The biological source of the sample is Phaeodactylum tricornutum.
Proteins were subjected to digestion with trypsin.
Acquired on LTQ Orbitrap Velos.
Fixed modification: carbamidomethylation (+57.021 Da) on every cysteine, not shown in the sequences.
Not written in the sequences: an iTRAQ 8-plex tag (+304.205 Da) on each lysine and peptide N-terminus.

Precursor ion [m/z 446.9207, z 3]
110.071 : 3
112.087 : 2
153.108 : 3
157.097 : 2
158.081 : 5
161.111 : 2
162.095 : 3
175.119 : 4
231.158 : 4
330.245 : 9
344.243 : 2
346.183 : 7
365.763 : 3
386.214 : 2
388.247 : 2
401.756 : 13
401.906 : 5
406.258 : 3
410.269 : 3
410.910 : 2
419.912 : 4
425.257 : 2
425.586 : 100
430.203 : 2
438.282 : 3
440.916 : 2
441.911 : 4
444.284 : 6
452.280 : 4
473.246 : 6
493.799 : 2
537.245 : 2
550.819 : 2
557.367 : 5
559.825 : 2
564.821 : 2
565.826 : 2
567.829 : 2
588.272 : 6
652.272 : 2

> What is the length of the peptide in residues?
It contains 8 residues.

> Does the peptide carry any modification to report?
Yes, it carries oxidation on M6.

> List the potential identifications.
RLIDTM[+15.9949]NR (0.99)

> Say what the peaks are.
- 175.119: y1
- 537.245: y4
- 652.272: y5
- 231.158: b1^2
- 344.243: b3^2
- 401.756: b4^2
- 452.280: b5^2
- 473.246: y4-CH4SO
- 588.272: y5-CH4SO
- 557.367: b2-NH3
- 425.586: precursor-CH4SO^3
- 440.916: precursor-H2O^3
- 112.087: imm(R-NH3)

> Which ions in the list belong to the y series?
y1, y4 and y5.